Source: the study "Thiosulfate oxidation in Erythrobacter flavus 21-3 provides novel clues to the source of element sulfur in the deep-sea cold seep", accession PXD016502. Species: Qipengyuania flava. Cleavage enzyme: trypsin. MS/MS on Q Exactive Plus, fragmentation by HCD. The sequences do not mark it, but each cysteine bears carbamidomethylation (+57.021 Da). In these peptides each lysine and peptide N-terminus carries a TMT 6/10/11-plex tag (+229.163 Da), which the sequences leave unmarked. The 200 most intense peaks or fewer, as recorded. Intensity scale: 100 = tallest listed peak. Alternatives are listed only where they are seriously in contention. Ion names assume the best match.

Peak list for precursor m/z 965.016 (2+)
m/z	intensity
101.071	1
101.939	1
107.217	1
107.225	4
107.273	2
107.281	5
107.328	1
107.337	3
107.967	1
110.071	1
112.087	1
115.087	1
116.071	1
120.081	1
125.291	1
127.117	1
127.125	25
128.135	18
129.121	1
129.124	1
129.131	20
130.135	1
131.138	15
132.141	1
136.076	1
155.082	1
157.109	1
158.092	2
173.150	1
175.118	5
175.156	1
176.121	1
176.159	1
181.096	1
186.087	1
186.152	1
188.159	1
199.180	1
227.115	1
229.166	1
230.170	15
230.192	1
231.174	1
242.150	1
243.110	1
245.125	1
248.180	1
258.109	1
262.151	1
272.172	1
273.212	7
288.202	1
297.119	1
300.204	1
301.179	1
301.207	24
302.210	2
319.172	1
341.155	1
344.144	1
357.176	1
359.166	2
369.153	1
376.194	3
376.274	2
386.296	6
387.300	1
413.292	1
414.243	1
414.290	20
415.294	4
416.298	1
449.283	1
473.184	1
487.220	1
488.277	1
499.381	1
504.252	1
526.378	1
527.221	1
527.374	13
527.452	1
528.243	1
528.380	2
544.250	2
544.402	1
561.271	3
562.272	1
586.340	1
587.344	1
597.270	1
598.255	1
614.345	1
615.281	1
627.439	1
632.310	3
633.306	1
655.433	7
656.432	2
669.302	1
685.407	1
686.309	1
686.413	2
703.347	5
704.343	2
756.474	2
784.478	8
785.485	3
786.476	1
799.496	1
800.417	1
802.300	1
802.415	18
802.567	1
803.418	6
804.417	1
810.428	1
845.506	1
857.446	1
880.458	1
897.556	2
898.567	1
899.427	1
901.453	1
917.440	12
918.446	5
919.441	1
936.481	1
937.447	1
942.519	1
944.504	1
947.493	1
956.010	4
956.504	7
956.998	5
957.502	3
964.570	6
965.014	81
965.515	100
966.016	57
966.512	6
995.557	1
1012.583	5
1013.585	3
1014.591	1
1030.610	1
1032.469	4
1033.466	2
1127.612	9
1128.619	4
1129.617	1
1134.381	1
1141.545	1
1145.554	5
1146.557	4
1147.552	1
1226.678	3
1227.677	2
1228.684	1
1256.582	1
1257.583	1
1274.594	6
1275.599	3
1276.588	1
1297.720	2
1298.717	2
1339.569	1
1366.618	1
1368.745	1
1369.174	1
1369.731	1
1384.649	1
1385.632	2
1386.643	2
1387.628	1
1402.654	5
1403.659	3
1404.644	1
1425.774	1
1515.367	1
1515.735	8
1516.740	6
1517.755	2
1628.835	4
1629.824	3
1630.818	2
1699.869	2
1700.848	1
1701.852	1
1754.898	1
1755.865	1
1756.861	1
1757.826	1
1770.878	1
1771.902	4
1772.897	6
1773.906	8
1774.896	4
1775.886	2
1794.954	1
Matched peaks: 175.118 is y1 +R; 262.151 is y2 +S; 319.172 is y3 +G; 376.194 is y4 +G; 504.252 is y5 +Q; 561.271 is y6 +G; 632.310 is y7 +A; 703.347 is y8 +A; 802.415 is y9 +V; 917.440 is y10 +D; 1032.469 is y11 +D; 1145.554 is y12 +L; 1274.594 is y13 +E; 1402.654 is y14 +Q; 1515.735 is y15 +L; 301.207 is b1 +A; 414.290 is b2 +I; 527.374 is b3 +L; 655.433 is b4 +Q; 784.478 is b5 +E; 897.556 is b6 +L; 1012.583 is b7 +D; 1127.612 is b8 +D; 1226.678 is b9 +V; 1297.720 is b10 +A; 1368.745 is b11 +A; 1425.774 is b12 +G; 1754.898 is b16; 157.109 is y1-H2O; 158.092 is y1-NH3; 245.125 is y2-NH3; 359.166 is y4-NH3; 487.220 is y5-NH3; 544.250 is y6-NH3; 615.281 is y7-NH3; 899.427 is y10-H2O; 1256.582 is y13-H2O; 1384.649 is y14-H2O; 1385.632 is y14-NH3; 995.557 is b7-NH3; 273.212 is a1; 386.296 is a2; 499.381 is a3; 627.439 is a4; 956.010 is p-H2O++; 956.504 is p-NH3++; 965.014 is p++; 186.087 is int GQ; 242.150 is int LQ; 243.110 is int GQG; 258.109 is int QE; 344.144 is int LDD; 357.176 is int DVAA; 473.184 is int ELDD; 101.071 is imm. Q; 112.087 is imm. R-NH3; 230.170 is intact tag; 127.125 is reporter ion; 128.135 is reporter ion; 129.131 is reporter ion; 130.135 is reporter ion; 131.138 is reporter ion; 132.141 is reporter ion 13C; 176.121 is y1 13C; 231.174 is intact tag 13C; 302.210 is b1 13C; 387.300 is a2 13C; 415.294 is b2 13C; 416.298 is b2 13C2; 528.380 is b3 13C; 562.272 is y6 13C; 656.432 is b4 13C; 785.485 is b5 13C; 803.418 is y9 13C; 804.417 is y9 13C2; 898.567 is b6 13C; 918.446 is y10 13C; 919.441 is y10 13C2; 956.998 is p-NH3++ 13C; 957.502 is p-NH3++ 13C2; 965.515 is p++ 13C; 966.016 is p++ 13C2; 966.512 is p++ 13C3; 1013.585 is b7 13C; 1014.591 is b7 13C2; 1033.466 is y11 13C; 1128.619 is b8 13C; 1129.617 is b8 13C2; 1146.557 is y12 13C; 1147.552 is y12 13C2; 1227.677 is b9 13C; 1228.684 is b9 13C2; 1257.583 is y13-H2O 13C; 1275.599 is y13 13C; 1298.717 is b10 13C; 1386.643 is y14-NH3 13C; 1403.659 is y14 13C; 1516.740 is y15 13C; 1517.755 is y15 13C2
ID: AILQELDDVAAGQGGSR
Match confidence: 0.99
PTMs: only the fixed ones
Molecular formula: C78[13C]4H138N23[15N]O29
Theoretical neutral mass: 1928.0166 Da
Intensity explained: 85%
Bond coverage: 16 of 16
From protein: DNA-directed RNA polymerase sigma-70 factor (sigT, A0A222ES86)
Protein's organism: Qipengyuania flava
Measured neutral mass: 1928.017 Da
Order not shown by the fragments: none